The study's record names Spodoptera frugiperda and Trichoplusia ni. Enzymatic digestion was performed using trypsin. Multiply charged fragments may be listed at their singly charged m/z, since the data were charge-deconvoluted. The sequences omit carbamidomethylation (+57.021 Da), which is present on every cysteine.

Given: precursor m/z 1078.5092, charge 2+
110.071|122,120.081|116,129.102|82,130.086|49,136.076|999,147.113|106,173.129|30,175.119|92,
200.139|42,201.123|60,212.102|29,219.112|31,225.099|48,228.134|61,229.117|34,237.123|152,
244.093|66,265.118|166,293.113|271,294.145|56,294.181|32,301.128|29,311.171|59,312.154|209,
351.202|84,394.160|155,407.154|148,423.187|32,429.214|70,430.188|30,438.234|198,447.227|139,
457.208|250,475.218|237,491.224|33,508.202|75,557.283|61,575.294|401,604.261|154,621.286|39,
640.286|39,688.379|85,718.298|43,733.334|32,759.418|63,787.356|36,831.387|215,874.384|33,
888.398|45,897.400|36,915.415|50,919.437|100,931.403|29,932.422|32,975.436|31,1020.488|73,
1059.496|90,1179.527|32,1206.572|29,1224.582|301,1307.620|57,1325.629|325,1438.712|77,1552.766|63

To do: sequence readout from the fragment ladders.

Precursor m/z = 1078.5092, charge = 2+, neutral mass = 2155.004 Da.

y ladder, read from the C-terminal end, beginning with water plus a proton (19.018):
y1 147.113: +128.095 = K
y2 294.181: +147.068 = F
y3 351.202: +57.021 = G
y4 438.234: +87.032 = S
y5 575.294: +137.060 = H
y6 688.379: +113.085 = L/I
y7 759.418: +71.039 = A
y8 919.437: +160.019 = C(+57.02)
y9 1020.488: +101.051 = T
y11 1224.582: +204.094 = possibly F + G
y12 1325.629: +101.047 = T
y13 1438.712: +113.083 = L/I
y14 1552.766: +114.054 = N
How far from the last y ion to MH+? 603.25 = unidentified residues

b ladder from the N-terminus, baseline proton = 1.007:
b? 312.154: +311.147 = unidentified residues
b? 475.218: +163.064 = Y
b? 604.261: +129.043 = E
b? 718.298: +114.037 = N
b? 831.387: +113.089 = L/I

Together the steps give {311.147}YENLT{204.094}TCALHSGFK, with each open stretch written as its mass. Mass does not tell L from I, so L stands for either.

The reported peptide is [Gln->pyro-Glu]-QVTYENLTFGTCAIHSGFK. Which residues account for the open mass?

[Gln->pyro-Glu]-QVT accounts for the 311.147 gap (calc. 311.148).
FG accounts for the 204.094 gap (calc. 204.090).
Calculated mass 2155.004 Da; observed 2155.004 Da.

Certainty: very strong
What each peak is: 136.076 [immonium Y] | 575.294 [y5] | 1325.629 [y12] | 1224.582 [y11] | 293.113 [int YE] | 457.208 [b4-H2O] | 475.218 [b4] | 831.387 [b7] | 312.154 [b3] | 438.234 [y4] | 265.118 [int TY] | 394.160 [int TYE] | 604.261 [b5] | 237.123 [int TY-CO] | 407.154 [int YEN] | 447.227 [a4] | 110.071 [immonium H] | 120.081 [immonium F] | 147.113 [y1] | 919.437 [y8] | 1059.496 [y10-H2O] | 688.379 [y6] | 351.202 [y3] | 129.102 [y1-H2O] | 1438.712 [y13] | 508.202 [int TYEN] | 1020.488 [y9] | 244.093 [int EN] | 759.418 [y7] | 1552.766 [y14] | 228.134 [int NL] | 557.283 [y5-H2O] | 201.123 [int VT] | 1307.620 [y12-H2O] | 294.145 [b3-H2O] | 915.415 [b8-NH3] | 130.086 [y1-NH3] | 225.099 [int HS] | 718.298 [b6] | 200.139 [int NL-CO] | 294.181 [y2] | 173.129 [int VT-CO] | 1206.572 [y11-H2O]